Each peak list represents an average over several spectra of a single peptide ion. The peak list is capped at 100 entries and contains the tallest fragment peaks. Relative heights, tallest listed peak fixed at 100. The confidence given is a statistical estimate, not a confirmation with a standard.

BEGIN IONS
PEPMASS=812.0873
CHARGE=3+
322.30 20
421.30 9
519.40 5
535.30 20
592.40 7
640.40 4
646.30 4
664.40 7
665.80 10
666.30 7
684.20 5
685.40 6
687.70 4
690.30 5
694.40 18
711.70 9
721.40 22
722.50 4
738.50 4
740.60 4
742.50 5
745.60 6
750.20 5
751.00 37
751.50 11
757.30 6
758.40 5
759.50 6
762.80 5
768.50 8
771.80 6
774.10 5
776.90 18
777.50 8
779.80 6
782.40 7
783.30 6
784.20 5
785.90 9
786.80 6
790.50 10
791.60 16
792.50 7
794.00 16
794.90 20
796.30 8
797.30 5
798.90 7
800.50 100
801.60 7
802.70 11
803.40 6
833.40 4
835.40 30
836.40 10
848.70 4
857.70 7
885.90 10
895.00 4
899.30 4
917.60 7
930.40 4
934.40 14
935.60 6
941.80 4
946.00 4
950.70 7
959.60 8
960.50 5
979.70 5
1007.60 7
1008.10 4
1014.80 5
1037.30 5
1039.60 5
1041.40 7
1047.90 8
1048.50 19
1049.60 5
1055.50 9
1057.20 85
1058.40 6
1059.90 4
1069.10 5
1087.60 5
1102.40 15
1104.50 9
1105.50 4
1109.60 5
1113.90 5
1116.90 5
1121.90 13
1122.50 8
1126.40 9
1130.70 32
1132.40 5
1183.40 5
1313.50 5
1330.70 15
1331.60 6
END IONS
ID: QAVNNLQSTVAGFGLVNGENVFR
Est. probability: 0.99
Theoretical neutral mass: 2433.2401 Da
Explained intensity: 53%
Protein: Replication factor C subunit 4 (rfc4, O94449)
Taxon: Schizosaccharomyces pombe
What each peak is:
322.30	y2
421.30	y3
535.30	y4
640.40	b6
664.40	y5
665.80	b13++
694.40	b14++
721.40	y6
722.50	y6 13C
751.00	b15++
768.50	b7
790.50	y15++
791.60	b16-H2O++
800.50	b16++
835.40	y7
836.40	y7 13C
885.90	b18++
934.40	y8
935.60	y8 13C
1048.50	b21-H2O++ or b21-NH3++
1055.50	b10
1057.20	b21++
1087.60	y10-NH3
1104.50	y10
1105.50	y10 13C
1130.70	b22++
1330.70	b13
1331.60	b13 13C

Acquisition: Organism: Schizosaccharomyces pombe. Peptides were fragmented with CID. Fragments were measured at unit resolution, so match them within 0.5 m/z.